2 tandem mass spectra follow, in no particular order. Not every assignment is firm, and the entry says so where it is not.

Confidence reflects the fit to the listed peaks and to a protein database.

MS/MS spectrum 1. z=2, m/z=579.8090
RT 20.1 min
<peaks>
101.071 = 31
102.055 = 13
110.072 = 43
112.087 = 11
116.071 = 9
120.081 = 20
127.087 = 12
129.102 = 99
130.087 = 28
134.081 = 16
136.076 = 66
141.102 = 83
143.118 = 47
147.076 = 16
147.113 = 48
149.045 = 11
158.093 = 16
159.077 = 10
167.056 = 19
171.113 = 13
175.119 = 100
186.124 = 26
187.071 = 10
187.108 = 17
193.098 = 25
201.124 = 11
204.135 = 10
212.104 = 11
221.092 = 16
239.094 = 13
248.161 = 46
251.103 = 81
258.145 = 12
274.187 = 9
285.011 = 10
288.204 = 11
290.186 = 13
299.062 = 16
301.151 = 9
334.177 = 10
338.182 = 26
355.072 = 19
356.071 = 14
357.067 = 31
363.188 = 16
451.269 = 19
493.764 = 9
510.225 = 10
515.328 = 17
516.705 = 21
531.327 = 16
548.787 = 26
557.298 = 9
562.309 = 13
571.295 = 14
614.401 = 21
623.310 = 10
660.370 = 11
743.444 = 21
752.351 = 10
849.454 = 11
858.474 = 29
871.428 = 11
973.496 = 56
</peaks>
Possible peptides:
1) K(cam)DDEVQIVR 0.45
2) (cam)-KDDEVQIVR 0.45
Too few site-determining ions to place the modification firmly.
Source protein: Large ribosomal subunit protein uL24z (RPL26A, P51414)
Residues: 51-59
Fragment ions for the first candidate:
175.119: y1
274.187: y2
515.328: y4
614.401: y5
743.444: y6
858.474: y7
973.496: y8
301.151: b2
158.093: y1-17
571.295: parent-17^2
101.071: imm(Q)
102.055: imm(E)
112.087: imm(R-17)

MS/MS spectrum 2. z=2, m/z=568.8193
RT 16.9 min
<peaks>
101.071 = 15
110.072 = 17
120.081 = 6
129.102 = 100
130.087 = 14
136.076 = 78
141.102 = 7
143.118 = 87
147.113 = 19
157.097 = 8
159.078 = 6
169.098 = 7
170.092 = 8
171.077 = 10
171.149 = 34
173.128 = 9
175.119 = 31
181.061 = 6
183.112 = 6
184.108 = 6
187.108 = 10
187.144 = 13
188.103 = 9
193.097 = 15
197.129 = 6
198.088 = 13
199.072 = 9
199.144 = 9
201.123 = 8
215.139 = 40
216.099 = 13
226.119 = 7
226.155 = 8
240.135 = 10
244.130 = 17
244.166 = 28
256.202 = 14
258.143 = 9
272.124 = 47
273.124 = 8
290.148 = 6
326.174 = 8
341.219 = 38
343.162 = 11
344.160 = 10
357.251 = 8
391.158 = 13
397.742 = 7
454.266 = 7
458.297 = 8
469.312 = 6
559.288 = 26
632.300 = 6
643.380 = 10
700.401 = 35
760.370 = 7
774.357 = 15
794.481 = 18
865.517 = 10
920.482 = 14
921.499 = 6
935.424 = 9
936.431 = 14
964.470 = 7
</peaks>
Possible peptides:
1) (cam)-VDAPVEKPPK 0.80
2) VD(cam)APVEKPPK 0.05
3) something else 0.15
Too few site-determining ions to place the modification firmly.
Fragment ions for the first candidate:
147.113: y1
244.166: y2
341.219: y3
469.312: y4
794.481: y7
397.742: y7^2
865.517: y8
157.097: b1
272.124: b2
343.162: b3
130.087: y1-17
226.155: y2-18
129.102: a1
244.130: a2
326.174: int(PVE)
454.266: int(PVEK)

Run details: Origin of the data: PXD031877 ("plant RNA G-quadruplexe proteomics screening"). The specimen is from Arabidopsis thaliana. Proteomics screen to find RNA G-quadruplex (rG4) binding proteins in Arabidopsis thaliana. Biotinylated rG4 bait or single-stranded RNA (for comparison) was used to pull down proteins from seedling lysate, with two biological repeats per bait. Sample details: material: 7-day-old seedling lysate. Enzymatic digestion was performed using trypsin. Spectrometer: Q Exactive HF-X.